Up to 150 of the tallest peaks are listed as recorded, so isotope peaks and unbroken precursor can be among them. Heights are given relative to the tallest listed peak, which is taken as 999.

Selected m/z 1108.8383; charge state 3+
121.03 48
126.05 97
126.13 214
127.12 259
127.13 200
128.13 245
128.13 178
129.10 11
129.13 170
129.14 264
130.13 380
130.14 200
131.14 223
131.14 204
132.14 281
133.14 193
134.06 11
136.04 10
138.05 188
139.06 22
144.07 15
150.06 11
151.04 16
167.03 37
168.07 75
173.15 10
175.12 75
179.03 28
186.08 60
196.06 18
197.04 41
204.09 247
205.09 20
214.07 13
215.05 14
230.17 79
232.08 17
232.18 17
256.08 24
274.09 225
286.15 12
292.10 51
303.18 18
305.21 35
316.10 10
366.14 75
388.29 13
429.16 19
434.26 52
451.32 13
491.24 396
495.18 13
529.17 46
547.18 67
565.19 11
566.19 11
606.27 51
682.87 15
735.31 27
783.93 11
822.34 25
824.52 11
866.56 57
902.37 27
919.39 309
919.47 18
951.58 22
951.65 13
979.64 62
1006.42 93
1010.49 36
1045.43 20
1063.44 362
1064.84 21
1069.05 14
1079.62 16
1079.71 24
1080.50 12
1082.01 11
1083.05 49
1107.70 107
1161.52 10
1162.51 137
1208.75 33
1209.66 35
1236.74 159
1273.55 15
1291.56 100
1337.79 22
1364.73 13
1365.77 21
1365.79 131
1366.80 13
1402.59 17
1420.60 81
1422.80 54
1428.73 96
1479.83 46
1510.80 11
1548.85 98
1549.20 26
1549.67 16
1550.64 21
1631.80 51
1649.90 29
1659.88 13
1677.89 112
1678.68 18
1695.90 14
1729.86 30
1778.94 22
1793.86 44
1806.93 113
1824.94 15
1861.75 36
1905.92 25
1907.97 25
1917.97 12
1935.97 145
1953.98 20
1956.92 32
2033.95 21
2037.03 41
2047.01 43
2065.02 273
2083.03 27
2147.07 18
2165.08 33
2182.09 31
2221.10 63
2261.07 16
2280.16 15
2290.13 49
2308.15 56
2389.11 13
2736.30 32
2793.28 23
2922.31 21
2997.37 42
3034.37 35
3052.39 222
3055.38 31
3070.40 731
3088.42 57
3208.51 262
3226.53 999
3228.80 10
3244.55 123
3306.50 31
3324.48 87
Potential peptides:
1) [TMTpro]-EK[TMTpro]LQEEGGS[Phospho]EEEEVGSPSEDGMQR (confidence 99%)
Chemical formula: C120[13C]14H217N32[15N]4O57PS; Intensity explained: 56%; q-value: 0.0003; Measured neutral mass: 3323.493 Da; Order not shown by the fragments: Q4-E5, G21-M22
Labelled peaks:
126.13 tag reporter
127.12 tag reporter
127.13 tag reporter
128.13 tag reporter
128.13 tag reporter
129.13 tag reporter
129.14 tag reporter
130.13 tag reporter
130.14 tag reporter
131.14 tag reporter
131.14 tag reporter
132.14 tag reporter
133.14 tag reporter
175.12 y1
286.15 y2-NH3
303.18 y2
305.21 tag ion
429.16 int. PSED
434.26 b1
491.24 y4
606.27 y5
735.31 y6
822.34 y7
866.56 b2
902.37 y8-NH3
919.39 y8
951.65 a3
979.64 b3
1006.42 y9
1045.43 y10-H2O
1063.44 y10
1082.01 b13(2+)
1162.51 y11
1208.75 a5
1236.74 b5
1273.55 y12-H2O
1291.56 y12
1337.79 a6
1365.79 b6
1366.80 b6 13C
1402.59 y13-H2O
1420.60 y13
1422.80 b7
1479.83 b8
1548.85 b9-H3PO4
1677.89 b10-H3PO4
1678.68 y15
1806.93 b11-H3PO4
1861.75 y18-H3PO4
1935.97 b12-H3PO4
2033.95 b12
2065.02 b13-H3PO4
2221.10 b15-H3PO4
2308.15 b16-H3PO4
2389.11 b16-NH3
2736.30 b20-H3PO4
3052.39 b23-H3PO4
3324.48 precursor

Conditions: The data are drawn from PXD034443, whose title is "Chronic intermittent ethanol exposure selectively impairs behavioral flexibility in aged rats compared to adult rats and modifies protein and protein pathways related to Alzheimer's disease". Sample species: Rattus norvegicus. The peptides come from proteins digested with trypsin. Spectra from Q Exactive HF.